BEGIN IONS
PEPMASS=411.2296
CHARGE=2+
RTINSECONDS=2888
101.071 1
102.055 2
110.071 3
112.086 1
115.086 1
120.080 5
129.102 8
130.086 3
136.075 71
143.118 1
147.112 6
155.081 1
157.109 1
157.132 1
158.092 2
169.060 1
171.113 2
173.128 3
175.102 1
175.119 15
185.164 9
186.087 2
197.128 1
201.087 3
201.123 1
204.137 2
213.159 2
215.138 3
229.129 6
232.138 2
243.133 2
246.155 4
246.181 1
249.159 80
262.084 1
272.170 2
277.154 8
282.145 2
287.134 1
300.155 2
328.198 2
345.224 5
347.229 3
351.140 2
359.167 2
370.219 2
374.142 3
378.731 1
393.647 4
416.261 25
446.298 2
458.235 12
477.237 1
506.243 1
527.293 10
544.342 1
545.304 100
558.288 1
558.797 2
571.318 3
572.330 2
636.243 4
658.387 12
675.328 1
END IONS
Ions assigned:
- y5, 545.304
- a2, 249.159
- imm. Y, 136.075
- y4, 416.261
- y1, 175.119
- y6, 658.387
- y5-H2O, 527.293
- b2, 277.154
- y2-NH3, 229.129
- y3, 345.224
- y2, 246.155
- IE-CO internal, 215.138
- EA internal, 201.087
- y1-NH3, 158.092
- y3-NH3, 328.198
- EAV internal, 300.155
- imm. E, 102.055
- IE internal, 243.133
- EAV-H2O internal, 282.145
- AV internal, 171.113
- b5-H2O, 558.288
- imm. R-NH3, 112.086
- y1-H2O, 157.109
- b4, 477.237
- AV-CO internal, 143.118
Call: YIEAVAR
Est. probability: 99%
Lower-ranked matches: none in contention
Modifications: none; Formula: C37H60N10O11; Calculated mass: 820.4443 Da; Mass error: +0.4 ppm; Bond coverage: 6 of 6; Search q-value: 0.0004; Precursor neutral mass: 820.445 Da; Order taken from the database: none

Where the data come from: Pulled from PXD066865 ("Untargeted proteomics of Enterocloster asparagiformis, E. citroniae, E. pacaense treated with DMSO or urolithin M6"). Anaerobic cultures treated 4 h with 50 µM urolithin M6 or DMSO; cells pelleted, PBS-washed, sonicated in Tris/NaCl lysis buffer with protease inhibitors; soluble proteins analysed by untargeted LC-MS/MS on an Orbitrap Fusion. For digestion, trypsin was used. The measurements were made on Orbitrap Fusion.